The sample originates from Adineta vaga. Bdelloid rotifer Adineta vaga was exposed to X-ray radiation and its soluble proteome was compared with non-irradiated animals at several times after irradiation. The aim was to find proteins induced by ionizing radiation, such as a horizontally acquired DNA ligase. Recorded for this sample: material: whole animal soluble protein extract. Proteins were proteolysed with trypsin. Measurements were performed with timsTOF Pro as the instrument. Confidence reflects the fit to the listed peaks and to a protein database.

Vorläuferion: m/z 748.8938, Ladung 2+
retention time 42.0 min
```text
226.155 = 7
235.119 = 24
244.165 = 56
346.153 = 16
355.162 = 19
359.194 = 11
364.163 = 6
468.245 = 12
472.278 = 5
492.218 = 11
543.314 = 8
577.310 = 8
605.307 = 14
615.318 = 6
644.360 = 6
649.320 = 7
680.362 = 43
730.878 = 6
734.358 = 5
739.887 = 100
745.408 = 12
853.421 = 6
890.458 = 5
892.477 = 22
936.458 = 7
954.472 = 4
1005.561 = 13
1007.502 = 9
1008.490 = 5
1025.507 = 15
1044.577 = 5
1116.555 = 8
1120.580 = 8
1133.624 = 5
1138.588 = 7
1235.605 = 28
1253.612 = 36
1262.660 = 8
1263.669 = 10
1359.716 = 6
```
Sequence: no peptide assigned